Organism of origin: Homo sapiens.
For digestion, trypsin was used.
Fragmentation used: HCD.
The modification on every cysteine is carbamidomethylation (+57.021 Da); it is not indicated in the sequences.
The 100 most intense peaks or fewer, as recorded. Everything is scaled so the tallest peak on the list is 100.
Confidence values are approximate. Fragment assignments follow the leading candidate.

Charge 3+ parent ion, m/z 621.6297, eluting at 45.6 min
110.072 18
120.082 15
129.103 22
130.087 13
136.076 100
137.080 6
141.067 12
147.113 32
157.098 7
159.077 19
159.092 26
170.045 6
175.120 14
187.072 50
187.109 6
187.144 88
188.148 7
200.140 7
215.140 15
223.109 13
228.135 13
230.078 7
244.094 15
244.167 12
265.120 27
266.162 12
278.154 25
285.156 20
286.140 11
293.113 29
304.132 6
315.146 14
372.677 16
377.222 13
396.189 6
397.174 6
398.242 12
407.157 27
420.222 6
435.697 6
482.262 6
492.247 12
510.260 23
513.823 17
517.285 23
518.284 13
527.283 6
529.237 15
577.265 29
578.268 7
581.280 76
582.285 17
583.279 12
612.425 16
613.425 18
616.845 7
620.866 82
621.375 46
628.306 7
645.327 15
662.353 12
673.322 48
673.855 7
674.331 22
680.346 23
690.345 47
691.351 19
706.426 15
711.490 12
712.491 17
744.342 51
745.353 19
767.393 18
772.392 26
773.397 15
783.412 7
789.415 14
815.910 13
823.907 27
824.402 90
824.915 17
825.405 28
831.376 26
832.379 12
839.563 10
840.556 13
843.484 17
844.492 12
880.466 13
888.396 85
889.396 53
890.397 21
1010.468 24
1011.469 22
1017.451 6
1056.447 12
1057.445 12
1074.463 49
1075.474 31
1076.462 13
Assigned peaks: 129.10: y1-H2O, 130.09: y1-NH3, 136.08: imm(Y), 137.08: imm(Y) M+1, 147.11: y1, 157.10: internal VG, 159.08: internal GE-CO, 187.07: internal GE, 200.14: internal NL-CO, 228.14: internal NL, 244.09: internal EN, 265.12: a2, 278.15: y2, 285.16: internal NLG, 286.14: internal VGE, 293.11: b2, 304.13: internal GM(ox)V, 372.68: y6++, 377.22: y3, 398.24: internal NLGL, 407.16: b3, 435.70: y8-H2O++, 517.29: y5-CH4SO, 518.28: y5-CH4SO M+1, 577.27: b5, 578.27: b5 M+1, 581.28: y5, 582.29: y5 M+1, 662.35: a6, 673.32: b6-NH3, 674.33: b6-NH3 M+1, 680.35: y6-CH4SO, 690.35: b6, 691.35: b6 M+1, 744.34: y6, 772.39: b7-NH3, 773.40: b7-NH3 M+1, 789.42: b7, 824.40: y8-CH4SO, 825.41: y8-CH4SO M+1, 831.38: y7, 832.38: y7 M+1, 888.40: y8, 889.40: y8 M+1, 890.40: y8 M+2, 1010.47: y10-CH4SO, 1011.47: y10-CH4SO M+1, 1017.45: y9, 1056.45: y10-H2O, 1057.45: y10-H2O M+1, 1074.46: y10, 1075.47: y10 M+1
Candidate: YENLGLVGEGSYGM(ox)VMK
Probability: 0.99
Runners-up: none found
Chemical formula: C81H127N19O27S2; Theoretical neutral mass: 1861.8590 Da; Error: +4.4 ppm; Bond coverage: 13 of 16; Species: Homo sapiens